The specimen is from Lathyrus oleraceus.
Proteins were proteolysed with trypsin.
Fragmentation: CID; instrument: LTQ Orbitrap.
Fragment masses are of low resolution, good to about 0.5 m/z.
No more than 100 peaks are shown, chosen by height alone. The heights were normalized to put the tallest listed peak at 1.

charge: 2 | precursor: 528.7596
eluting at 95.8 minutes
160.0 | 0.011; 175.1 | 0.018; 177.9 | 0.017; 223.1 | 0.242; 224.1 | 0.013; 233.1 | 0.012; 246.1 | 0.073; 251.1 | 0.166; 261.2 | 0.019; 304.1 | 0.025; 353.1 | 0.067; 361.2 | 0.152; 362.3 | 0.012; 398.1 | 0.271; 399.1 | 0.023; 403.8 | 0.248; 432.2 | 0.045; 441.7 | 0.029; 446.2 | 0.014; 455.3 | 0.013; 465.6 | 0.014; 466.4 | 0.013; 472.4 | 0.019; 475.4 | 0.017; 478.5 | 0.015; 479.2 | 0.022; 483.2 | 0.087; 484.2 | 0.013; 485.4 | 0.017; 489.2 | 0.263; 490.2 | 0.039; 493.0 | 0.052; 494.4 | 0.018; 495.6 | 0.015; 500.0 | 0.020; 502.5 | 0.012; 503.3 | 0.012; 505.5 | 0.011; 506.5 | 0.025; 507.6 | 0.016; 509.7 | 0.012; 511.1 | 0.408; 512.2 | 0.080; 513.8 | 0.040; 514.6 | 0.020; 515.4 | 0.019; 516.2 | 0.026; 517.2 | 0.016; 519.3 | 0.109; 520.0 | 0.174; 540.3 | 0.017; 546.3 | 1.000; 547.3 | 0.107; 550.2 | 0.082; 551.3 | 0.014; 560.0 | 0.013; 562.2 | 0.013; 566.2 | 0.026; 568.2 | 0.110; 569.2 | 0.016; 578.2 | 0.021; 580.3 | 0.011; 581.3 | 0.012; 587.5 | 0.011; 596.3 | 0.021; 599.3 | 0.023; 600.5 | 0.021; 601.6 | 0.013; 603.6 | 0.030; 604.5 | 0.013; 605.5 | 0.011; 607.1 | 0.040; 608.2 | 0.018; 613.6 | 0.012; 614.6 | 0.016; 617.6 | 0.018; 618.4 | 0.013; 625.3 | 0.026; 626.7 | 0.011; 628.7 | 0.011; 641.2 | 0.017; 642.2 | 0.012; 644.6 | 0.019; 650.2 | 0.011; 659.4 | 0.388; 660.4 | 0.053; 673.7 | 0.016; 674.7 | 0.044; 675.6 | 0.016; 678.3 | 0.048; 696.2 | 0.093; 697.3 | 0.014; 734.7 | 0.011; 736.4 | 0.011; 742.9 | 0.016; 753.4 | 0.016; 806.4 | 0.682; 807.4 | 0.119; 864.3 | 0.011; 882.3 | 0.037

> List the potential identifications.
SYFLGGAGER
Confidence: 99%
Also possible: n/a

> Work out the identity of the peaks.
546.3 -> y6, 806.4 -> y8, 511.1 -> b4, 659.4 -> y7, 398.1 -> b3, 489.2 -> y5, 403.8 -> y8(2+), 223.1 -> a2, 520.0 -> parent-H2O(2+), 251.1 -> b2, 361.2 -> y3, 807.4 -> y8 M+1, 568.2 -> b5, 547.3 -> y6 M+1, 696.2 -> b7, 483.2 -> a4, 550.2 -> b5-H2O, 512.2 -> b4 M+1, 660.4 -> y7 M+1, 678.3 -> b7-H2O, 432.2 -> y4, 490.2 -> y5 M+1, 882.3 -> b9, 625.3 -> b6, 304.1 -> y2, 399.1 -> b3 M+1, 569.2 -> b5 M+1, 697.3 -> b7 M+1, 551.3 -> b5-H2O M+1, 362.3 -> y3 M+1